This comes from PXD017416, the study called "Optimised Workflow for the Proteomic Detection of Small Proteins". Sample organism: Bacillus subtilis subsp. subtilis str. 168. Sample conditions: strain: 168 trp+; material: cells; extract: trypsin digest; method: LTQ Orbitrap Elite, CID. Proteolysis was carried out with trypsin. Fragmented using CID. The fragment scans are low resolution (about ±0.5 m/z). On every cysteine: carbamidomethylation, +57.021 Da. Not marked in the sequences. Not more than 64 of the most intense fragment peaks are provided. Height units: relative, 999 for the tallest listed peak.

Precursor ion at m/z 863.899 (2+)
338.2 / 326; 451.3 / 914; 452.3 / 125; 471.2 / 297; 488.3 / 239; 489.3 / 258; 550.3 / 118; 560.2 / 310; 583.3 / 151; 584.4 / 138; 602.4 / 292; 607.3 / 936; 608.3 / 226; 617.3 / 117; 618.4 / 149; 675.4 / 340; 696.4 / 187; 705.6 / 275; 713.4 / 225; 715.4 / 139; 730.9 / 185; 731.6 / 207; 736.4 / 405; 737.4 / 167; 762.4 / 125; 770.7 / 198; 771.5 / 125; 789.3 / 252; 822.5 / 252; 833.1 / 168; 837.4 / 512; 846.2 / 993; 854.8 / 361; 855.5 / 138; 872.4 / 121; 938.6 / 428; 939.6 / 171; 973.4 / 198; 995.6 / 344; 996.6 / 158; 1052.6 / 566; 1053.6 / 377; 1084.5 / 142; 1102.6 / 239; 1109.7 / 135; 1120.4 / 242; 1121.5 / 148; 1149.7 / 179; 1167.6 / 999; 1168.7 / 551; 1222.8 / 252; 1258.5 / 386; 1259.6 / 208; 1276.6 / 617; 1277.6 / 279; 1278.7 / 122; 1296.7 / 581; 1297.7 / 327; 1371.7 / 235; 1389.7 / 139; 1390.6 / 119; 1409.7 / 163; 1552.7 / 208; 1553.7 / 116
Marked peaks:
ion	m/z
y11+	1167.6
y5+	607.3
y3+	451.3
b13+	1276.6
y12+	1296.7
y10+	1052.6
y11+ isotope	1168.7
y7+	837.4
y8+	938.6
y6+	736.4
b13-H2O+	1258.5
y10+ isotope	1053.6
prec-H2O++	854.8
y9+	995.6
b6+	675.4
y12+ isotope	1297.7
y2+	338.2
b5+	560.2
b13+ isotope	1277.6
y13++	705.6
b8+	789.3
b11+	1120.4
b11-H2O+	1102.6
b14-H2O+	1371.7
y5+ isotope	608.3
b13-H2O+ isotope	1259.6
b15+	1552.7
b10-H2O+	973.4
y8+ isotope	939.6
y6+ isotope	737.4
y13+	1409.7
y9+ isotope	996.6
b11+ isotope	1121.5
b14+	1389.7
y3+ isotope	452.3
b9-H2O+	872.4
b14+ isotope	1390.6
y4+	550.3
b15+ isotope	1553.7
Match: ADMLEDGGTTEGVLYR
Match probability: 0.99
Elemental formula: C72H115N19O28S | Theoretical neutral mass: 1725.7880 Da | Backbone bonds with an ion: 13 of 15 | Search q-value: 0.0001 | Organism: Bacillus subtilis